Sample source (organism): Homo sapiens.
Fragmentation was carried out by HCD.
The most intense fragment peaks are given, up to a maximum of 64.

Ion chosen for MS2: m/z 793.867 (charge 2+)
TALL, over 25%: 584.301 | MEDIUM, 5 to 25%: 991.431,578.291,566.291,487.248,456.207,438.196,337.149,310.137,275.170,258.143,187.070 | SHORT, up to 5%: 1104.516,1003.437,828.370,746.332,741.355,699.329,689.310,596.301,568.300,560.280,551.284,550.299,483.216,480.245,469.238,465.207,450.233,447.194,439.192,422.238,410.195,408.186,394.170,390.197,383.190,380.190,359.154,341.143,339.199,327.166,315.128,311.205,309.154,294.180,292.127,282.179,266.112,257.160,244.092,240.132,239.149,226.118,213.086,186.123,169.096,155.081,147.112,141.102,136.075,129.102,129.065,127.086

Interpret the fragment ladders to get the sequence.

The neutral mass is 1585.719 Da for the 2+ precursor at m/z 793.867.

Starting from water plus a proton (19.018), the y series reads from the C-terminus:
y1 147.112: +128.094 = K
y2 275.170: +128.058 = Q
y3 390.197: +115.027 = D
y4 487.248: +97.051 = P
y5 584.301: +97.053 = P
y6 699.329: +115.028 = D
y7 828.370: +129.041 = E
y8 991.431: +163.061 = Y
y9 1104.516: +113.085 = L/I
Spacing between the final y ion and MH+: 482.21 = residues left unassigned

b ladder (N-terminus first), start = proton (1.007):
b(n) 129.065: +128.058 = a gap that fits Q, or A + G (order open)
b(n) 315.128: +186.063 = a gap that fits W, or A + D, or E + G (order open)
b(n) 483.216: +168.088 = a gap that fits A + P (order open)
b(n) 596.301: +113.085 = L/I
b(n) 1003.437: +407.136 = residues left unassigned

Together the steps give [128.058 Da][186.063 Da][168.088 Da]LYEDPPDQK, with each open stretch written as its mass. L is written for L/I.

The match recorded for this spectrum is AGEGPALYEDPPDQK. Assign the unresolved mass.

128.058 = AG (calculated 128.059)
186.063 = EG (calculated 186.064)
168.088 = PA (calculated 168.090)
The peptide's calculated mass is 1585.726 Da.

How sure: firm
Identified fragments: 147.112 [y1+]; 275.170 [y2+]; 390.197 [y3+]; 487.248 [y4+]; 584.301 [y5+]; 699.329 [y6+]; 828.370 [y7+]; 991.431 [y8+]; 1104.516 [y9+]; 129.065 [b2+]; 315.128 [b4+]; 483.216 [b6+]; 596.301 [b7+]; 1003.437 [b10+]; 129.102 [y1-H2O+]; 257.160 [y2-H2O+]; 258.143 [y2-NH3+]; 469.238 [y4-H2O+]; 566.291 [y5-H2O+]; 394.170 [b5-H2O+]; 465.207 [b6-H2O+]; 578.291 [b7-H2O+]; 741.355 [b8-H2O+]; 127.086 [internal GP-CO]; 141.102 [internal PA-CO]; 155.081 [internal GP]; 169.096 [internal PA]; 187.070 [internal GE]; 213.086 [internal DP]; 226.118 [internal GPA]; 244.092 [internal DQ]; 282.179 [internal PAL]; 310.137 [internal DPP]; 339.199 [internal GPAL]; 341.143 [internal PDQ]; 438.196 [internal PPDQ]; 689.310 [internal PALYED]; 136.075 [imm. Y]